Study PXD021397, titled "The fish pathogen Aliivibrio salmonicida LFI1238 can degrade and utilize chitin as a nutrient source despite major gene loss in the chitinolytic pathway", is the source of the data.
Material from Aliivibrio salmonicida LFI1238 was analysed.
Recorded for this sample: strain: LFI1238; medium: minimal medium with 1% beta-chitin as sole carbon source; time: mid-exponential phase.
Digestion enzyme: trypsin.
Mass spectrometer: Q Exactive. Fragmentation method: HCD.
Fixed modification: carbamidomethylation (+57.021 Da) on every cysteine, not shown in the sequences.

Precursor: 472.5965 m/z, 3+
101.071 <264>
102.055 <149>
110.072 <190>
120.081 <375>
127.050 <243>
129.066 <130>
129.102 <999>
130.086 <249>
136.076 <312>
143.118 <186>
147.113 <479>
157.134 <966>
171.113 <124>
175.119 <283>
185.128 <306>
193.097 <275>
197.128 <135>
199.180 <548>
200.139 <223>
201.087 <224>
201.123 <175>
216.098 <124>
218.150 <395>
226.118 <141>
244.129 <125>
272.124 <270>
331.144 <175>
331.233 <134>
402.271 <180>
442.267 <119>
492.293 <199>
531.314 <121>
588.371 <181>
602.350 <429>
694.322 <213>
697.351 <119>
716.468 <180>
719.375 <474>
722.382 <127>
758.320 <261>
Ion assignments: imm E at 102.055 | y1-H2O at 129.102 | y1-NH3 at 130.086 | y1 at 147.113 | y2-H2O at 200.139 | y2-NH3 at 201.123 | y2 at 218.150 | internal AEA at 272.124 | y3 at 331.233 | y4 at 402.271 | y5 at 531.314 | y6 at 602.350 | b7-H2O at 697.351
Putative IDs: {"GDIDKSVVAEAIAK": "fairly high"}
PTMs: none
Molecular formula: C61H106N16O22
Monoisotopic mass: 1414.7668 Da
Bond coverage: 6 of 13
Measured neutral mass: 1414.768 Da
Residues whose order the peaks leave open: G1-V8